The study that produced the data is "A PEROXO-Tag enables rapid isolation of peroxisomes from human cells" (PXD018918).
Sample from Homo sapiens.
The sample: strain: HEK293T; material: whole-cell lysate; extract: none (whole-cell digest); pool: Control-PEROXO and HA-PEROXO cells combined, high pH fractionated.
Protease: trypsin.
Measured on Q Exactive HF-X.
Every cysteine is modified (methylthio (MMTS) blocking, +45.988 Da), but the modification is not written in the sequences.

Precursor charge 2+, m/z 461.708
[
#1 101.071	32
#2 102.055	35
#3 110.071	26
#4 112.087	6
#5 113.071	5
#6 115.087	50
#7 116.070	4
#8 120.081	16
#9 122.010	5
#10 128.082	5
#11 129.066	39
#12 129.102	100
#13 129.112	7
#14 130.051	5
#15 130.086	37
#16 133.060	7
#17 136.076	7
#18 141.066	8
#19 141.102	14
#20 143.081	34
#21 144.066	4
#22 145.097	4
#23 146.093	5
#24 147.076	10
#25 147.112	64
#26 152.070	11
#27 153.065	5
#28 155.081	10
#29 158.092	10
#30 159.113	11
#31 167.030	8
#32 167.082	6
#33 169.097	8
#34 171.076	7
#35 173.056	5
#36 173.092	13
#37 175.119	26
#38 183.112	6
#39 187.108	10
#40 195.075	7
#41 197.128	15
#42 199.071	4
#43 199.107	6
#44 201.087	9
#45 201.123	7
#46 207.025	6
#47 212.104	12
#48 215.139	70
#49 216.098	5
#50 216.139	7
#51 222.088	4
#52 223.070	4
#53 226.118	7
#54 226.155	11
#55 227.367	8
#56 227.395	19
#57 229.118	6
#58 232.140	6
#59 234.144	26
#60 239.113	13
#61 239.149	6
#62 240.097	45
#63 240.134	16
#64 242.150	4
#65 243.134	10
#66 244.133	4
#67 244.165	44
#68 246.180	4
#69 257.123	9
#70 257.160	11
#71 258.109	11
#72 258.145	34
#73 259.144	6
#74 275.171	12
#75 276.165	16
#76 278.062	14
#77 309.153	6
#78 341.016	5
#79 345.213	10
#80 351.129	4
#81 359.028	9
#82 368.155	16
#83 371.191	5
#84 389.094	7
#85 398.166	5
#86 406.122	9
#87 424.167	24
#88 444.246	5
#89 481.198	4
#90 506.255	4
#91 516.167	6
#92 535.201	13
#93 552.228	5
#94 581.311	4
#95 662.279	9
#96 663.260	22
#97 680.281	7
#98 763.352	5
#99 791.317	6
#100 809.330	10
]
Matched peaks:
m/z 101.071: immonium Q
m/z 102.055: immonium E
m/z 129.102: y1-18
m/z 130.086: y1-17
m/z 147.112: y1
m/z 215.139: a2
m/z 243.134: b2
m/z 257.160: y2-18
m/z 258.145: y2-17
m/z 275.171: y2
m/z 371.191: b3
m/z 406.122: internal QQC
m/z 424.167: y3
m/z 535.201: y4-17
m/z 552.228: y4
m/z 663.260: y5-17
m/z 680.281: y5
m/z 791.317: y6-18
m/z 809.330: y6
Rank 1: LEQQCQK
Chance of being right: 99%
Alternative assignments: none
Calculated mass: 921.4048 Da
Backbone bonds with an ion: 6 of 6
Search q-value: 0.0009
Neutral mass: 921.401 Da